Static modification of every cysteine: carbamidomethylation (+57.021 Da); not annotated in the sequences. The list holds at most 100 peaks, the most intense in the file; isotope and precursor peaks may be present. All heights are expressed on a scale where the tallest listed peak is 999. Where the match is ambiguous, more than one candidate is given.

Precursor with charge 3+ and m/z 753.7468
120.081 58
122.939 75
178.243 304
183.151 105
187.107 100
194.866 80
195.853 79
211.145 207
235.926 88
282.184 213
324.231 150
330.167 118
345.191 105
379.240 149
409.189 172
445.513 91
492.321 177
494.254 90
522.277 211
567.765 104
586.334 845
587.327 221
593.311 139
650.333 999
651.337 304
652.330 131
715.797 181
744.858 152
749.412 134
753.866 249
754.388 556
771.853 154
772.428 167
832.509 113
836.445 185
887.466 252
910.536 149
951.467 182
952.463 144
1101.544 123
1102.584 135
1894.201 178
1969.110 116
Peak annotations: b3-H2O = 282.18 | internal PLL = 324.23 | internal TLD = 330.17 | y3-CH4SO = 345.19 | b4-H2O = 379.24 | y3 = 409.19 | b5-H2O = 492.32 | y4 = 522.28 | y6-CH4SO = 586.33 | y5 = 593.31 | y6 = 650.33 | y6 isotope = 651.34 | y7 = 749.41 | y8 = 836.45 | y9-CH4SO = 887.47 | y9 = 951.47 | y9 isotope = 952.46
Candidates, best first: {"LSVPLLSGLTLDVDSVGAISM[Oxidation]R": "probable, 90%"}
PTMs: oxidation on M21
Chemical formula: C98H171N25O33S
Error: -0.3 ppm
Explained intensity: 53%
Backbone bonds with an ion: 7 of 21
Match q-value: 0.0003
Taxon: Caenorhabditis elegans
Measured neutral mass: 2258.219 Da
Stretches of unproven order: L1-V13, S20-R22

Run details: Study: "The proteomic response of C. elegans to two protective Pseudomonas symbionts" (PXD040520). The sample comes from Caenorhabditis elegans. The sample was digested using trypsin. Acquisition: HCD on Orbitrap Fusion Lumos.